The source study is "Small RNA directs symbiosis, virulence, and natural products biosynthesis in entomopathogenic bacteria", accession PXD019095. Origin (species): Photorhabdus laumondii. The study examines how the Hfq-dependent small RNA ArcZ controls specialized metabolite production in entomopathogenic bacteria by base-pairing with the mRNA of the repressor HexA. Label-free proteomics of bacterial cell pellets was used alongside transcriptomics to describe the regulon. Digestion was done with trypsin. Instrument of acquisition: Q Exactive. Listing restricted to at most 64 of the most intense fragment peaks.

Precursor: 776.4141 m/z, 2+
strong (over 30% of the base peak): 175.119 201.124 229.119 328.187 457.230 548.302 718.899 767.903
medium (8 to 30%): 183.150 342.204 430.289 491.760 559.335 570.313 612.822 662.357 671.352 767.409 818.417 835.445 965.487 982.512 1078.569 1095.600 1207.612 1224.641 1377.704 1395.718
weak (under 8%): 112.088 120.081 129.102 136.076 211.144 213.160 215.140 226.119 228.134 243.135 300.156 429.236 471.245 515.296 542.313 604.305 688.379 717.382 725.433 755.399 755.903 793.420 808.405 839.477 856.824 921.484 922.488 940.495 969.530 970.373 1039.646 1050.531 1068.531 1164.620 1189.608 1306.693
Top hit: DLVELFFEEVRR [0.99]
Elemental formula: C71H110N18O21
Calculated monoisotopic mass: 1550.8093 Da
Matched intensity: 86%
Precursor neutral mass: 1550.814 Da
Ion assignments:
mz,ion
112.088,R-NH3 immonium
120.081,F immonium
175.119,y1
201.124,a2
213.160,LV internal
215.140,EL-CO internal
229.119,b2
243.135,EL internal
328.187,b3
342.204,LVE internal
429.236,a4
430.289,y3
457.230,b4
491.760,y7++
542.313,a5
548.302,y8++
559.335,y4
570.313,b5
604.305,y9-NH3++
612.822,y9++
662.357,y10++
671.352,y5-NH3
688.379,y5
717.382,b6
718.899,y11++
767.409,p-H2O++
767.903,p-NH3++
818.417,y6-NH3
835.445,y6
965.487,y7-NH3
982.512,y7
1078.569,y8-NH3
1095.600,y8
1207.612,y9-NH3
1224.641,y9
1306.693,y10-NH3
1377.704,b11